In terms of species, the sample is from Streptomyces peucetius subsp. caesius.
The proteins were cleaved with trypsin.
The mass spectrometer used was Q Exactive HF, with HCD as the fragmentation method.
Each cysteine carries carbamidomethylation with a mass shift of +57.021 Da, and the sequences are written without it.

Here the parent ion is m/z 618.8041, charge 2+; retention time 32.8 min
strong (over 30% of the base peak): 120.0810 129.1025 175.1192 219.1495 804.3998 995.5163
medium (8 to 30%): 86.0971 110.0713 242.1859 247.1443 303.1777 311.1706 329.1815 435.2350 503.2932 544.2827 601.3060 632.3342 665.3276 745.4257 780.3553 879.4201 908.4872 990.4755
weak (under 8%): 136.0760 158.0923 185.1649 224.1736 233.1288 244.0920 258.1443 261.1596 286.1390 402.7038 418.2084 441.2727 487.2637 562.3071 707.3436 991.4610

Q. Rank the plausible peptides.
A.
#1 FVADPYGPAGSR (prob. 99%)

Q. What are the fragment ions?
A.
- 175.1192: y1
- 487.2637: y5
- 544.2827: y6
- 707.3436: y7
- 804.3998: y8
- 402.7038: y8^2+
- 247.1443: b2
- 158.0923: y1-NH3
- 219.1495: a2
- 286.1390: int(VAD)
- 120.0810: immonium F
- 136.0760: immonium Y
Likely also present: LKSYLESQLR [z=2] - b2 242.1859, y4 503.2932, y5 632.3342, y6 745.4257, y7 908.4872, y8 995.5163